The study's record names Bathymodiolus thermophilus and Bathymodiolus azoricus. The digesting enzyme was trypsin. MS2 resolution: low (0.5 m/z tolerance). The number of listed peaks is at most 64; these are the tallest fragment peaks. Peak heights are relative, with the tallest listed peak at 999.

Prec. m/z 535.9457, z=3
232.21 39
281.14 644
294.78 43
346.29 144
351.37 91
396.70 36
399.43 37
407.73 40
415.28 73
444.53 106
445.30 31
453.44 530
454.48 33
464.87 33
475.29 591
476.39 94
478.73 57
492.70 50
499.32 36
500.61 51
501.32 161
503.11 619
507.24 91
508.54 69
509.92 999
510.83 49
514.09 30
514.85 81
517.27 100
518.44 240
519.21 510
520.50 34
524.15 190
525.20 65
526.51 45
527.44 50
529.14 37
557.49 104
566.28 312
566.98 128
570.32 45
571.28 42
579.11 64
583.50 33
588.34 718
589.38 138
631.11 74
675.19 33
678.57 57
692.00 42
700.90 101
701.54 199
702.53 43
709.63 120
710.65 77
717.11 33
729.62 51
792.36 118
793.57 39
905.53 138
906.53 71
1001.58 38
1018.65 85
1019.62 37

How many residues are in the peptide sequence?
A total of 14 residues.

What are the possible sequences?
- QESSFVNLLLENGR: 0.99

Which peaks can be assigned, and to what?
{"509.92": "b9²⁺", "588.34": "y5", "475.29": "y4", "453.44": "b8²⁺", "566.28": "b10²⁺", "701.54": "y6", "346.29": "y3", "589.38": "y5 M+1", "905.53": "b8", "792.36": "b7", "444.53": "b8-H2O²⁺", "557.49": "b10-H2O²⁺", "476.39": "y4 M+1", "351.37": "y6²⁺", "1018.65": "b9", "906.53": "b8 M+1", "570.32": "y5-H2O", "294.78": "y5²⁺", "702.53": "y6 M+1", "407.73": "y7²⁺", "232.21": "y2", "1001.58": "b9-NH3", "1019.62": "b9 M+1", "396.70": "b7²⁺", "464.87": "y8²⁺"}

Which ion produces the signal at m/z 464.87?
m/z: 464.87 | Ion: y8²⁺ | Description: the last 8 residues (NLLLENGR), charge 2+

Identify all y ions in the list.
y2, y3, y4, y5, y6, y7 and y8.

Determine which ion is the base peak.
The ion b9²⁺ gives the peak at m/z 509.92; it corresponds to the first 9 residues (QESSFVNLL), charge 2+.